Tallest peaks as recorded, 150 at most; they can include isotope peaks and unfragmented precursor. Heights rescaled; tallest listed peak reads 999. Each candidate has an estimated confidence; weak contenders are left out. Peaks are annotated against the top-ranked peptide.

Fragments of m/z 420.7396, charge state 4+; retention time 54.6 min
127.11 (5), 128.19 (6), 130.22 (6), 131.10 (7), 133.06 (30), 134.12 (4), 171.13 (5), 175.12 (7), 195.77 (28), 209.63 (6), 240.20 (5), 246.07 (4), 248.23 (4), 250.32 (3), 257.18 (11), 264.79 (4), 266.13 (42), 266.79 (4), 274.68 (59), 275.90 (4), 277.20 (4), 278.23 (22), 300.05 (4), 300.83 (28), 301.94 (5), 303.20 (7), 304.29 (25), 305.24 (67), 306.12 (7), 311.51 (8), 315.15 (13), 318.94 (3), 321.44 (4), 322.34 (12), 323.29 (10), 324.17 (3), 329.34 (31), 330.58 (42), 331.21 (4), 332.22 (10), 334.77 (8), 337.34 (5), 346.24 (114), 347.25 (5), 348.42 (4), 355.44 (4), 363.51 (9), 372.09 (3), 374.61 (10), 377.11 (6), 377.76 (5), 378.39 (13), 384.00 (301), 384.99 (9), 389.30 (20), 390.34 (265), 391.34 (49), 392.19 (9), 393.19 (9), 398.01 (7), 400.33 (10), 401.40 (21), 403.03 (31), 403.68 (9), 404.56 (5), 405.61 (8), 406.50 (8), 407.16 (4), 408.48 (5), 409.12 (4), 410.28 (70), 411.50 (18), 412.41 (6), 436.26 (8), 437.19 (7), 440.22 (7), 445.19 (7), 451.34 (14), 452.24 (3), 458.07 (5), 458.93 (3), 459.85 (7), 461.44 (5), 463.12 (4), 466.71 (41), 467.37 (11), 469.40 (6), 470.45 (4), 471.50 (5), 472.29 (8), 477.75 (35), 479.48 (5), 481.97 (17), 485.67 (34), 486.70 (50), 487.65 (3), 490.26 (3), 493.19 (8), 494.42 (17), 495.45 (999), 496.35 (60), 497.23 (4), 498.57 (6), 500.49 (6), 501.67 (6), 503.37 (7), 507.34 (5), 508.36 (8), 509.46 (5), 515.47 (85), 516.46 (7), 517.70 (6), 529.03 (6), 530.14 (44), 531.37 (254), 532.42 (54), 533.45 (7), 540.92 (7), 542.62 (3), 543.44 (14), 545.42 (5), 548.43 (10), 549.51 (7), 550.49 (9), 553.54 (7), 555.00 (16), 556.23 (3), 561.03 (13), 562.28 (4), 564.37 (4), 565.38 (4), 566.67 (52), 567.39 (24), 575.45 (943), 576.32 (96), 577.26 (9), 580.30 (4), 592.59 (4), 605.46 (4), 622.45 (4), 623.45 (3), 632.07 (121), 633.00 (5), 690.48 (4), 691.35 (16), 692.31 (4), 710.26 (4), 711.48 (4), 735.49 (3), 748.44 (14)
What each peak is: y6 2+ (410.28) | y7 2+ (466.71) | y8 2+ (495.45) | y9 2+ (575.45) | y9 3+ (384.00) | y10 2+ (632.07) | b2 (531.37) | a1 (390.34) | b2 iso1 (532.42)
Match: [TMTpro]-IIC[Carbamidomethyl]GLEHLHQR (prob. 95%)
Molecular formula: C67[13C]7H123N21[15N]2O19S
Calculated monoisotopic mass: 1678.9262 Da
Error: +1.8 ppm
Share of listed intensity explained: 62%
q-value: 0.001
Source protein: Rhodopsin kinase GRK1 (GRK1, Q15835)
Residues: 301-311
Precursor neutral mass: 1678.929 Da
Cleavage: one end was not made by the enzyme
Order not shown by the fragments: E6-R11

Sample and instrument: organism=Homo sapiens. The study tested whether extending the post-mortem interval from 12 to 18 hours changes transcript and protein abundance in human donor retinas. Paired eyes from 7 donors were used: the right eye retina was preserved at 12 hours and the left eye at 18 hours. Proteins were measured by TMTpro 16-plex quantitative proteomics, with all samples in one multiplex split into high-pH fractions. Experimental condition: material: retina (macular punch inferior to fovea); mixed in multiplex: post-mortem interval 12 h and 18 h, 7 donors; fraction: high pH fraction 30% acetonitrile. The proteins underwent trypsin digestion. Fragment spectra were generated by CID and measured on Orbitrap Eclipse. Fragments were measured at unit resolution, so match them within 0.5 m/z.